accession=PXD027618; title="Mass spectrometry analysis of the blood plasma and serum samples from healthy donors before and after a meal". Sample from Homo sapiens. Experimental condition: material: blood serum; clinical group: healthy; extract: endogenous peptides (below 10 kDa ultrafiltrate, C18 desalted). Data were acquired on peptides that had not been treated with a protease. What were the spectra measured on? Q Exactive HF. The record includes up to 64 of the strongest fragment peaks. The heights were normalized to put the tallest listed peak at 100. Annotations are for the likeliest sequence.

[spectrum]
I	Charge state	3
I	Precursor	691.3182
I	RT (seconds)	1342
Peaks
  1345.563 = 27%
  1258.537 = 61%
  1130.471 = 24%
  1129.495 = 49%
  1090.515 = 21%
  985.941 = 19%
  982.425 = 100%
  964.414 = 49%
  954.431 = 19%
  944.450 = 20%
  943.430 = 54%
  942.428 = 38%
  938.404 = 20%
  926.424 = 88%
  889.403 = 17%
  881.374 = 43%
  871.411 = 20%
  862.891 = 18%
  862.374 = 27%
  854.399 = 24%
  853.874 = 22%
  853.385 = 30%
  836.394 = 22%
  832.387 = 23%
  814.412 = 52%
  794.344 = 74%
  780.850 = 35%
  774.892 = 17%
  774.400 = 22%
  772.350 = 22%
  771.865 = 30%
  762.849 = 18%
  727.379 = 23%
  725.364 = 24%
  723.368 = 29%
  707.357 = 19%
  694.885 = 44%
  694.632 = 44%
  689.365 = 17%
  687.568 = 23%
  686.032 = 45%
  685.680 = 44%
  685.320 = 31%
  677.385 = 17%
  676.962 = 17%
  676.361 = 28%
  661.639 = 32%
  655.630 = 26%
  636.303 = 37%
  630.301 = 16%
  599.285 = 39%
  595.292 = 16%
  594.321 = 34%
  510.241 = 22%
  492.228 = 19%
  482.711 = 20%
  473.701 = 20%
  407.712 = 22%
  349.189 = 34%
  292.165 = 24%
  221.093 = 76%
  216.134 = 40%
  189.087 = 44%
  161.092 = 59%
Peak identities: {"161.092": "a2", "189.087": "b2", "216.134": "int SK", "221.093": "y2", "292.165": "int YK", "349.189": "y3", "407.712": "y7²⁺", "482.711": "b9-H2O²⁺", "510.241": "int SYKM", "599.285": "y5", "685.320": "precursor-H2O³⁺", "727.379": "y6", "772.350": "b14-NH3²⁺", "780.850": "b14²⁺", "794.344": "b7", "814.412": "y7", "853.385": "b15-H2O²⁺", "853.874": "b15-NH3²⁺", "862.374": "b15²⁺", "881.374": "b8", "926.424": "b16²⁺", "942.428": "y16²⁺", "943.430": "y8", "954.431": "a9", "964.414": "b9-H2O", "982.425": "b9", "985.941": "y17²⁺", "1090.515": "y9", "1129.495": "b10", "1258.537": "b11", "1345.563": "b12"}
Sequence: TSYNRGDSTFESKSYKMA, probability 99%
Formula: C88H134N24O32S
Matched intensity: 60%
Backbone bonds with an ion: 12 of 17
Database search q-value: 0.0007
Species: Homo sapiens
Neutral mass: 2070.933 Da
Residues the ladder does not order: Y3-D7, M17-A18